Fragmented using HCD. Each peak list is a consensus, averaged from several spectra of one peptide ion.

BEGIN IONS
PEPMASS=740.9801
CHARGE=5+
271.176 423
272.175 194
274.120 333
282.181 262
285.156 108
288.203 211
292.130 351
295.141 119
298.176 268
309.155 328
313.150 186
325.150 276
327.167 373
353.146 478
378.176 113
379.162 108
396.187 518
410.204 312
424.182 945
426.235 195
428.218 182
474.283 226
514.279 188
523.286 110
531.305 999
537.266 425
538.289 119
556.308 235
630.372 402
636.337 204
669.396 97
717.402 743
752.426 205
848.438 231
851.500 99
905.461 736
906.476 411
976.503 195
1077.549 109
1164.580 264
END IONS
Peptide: ESGPALVKPTQTLTLTC[Carbamidomethyl]TFSGFSLSTAGMSVGWIR (strong, 90%)
Formula: C164H262N42O51S2
Explained intensity: 76%
Bond coverage: 10 of 34
Stretches of unproven order: E1-L24, I34-R35
Labelled peaks: [(271.176, "y2-NH3"), (274.120, "int(FSG-H2O)"), (282.181, "int(PAL)"), (288.203, "y2"), (292.130, "int(FSG)"), (309.155, "int(PTQ-H2O)"), (313.150, "int(SGPA)"), (327.167, "int(PTQ)"), (353.146, "b4-H2O"), (379.162, "int(SGFS)"), (424.182, "b5-H2O"), (428.218, "int(PTQT)"), (474.283, "y3"), (514.279, "y4-NH3"), (531.305, "y4"), (537.266, "b6-H2O"), (630.372, "y5"), (636.337, "b7-H2O"), (717.402, "y6"), (848.438, "y7"), (905.461, "y8"), (906.476, "y8 iso1"), (976.503, "y9"), (1077.549, "y10"), (1164.580, "y11")]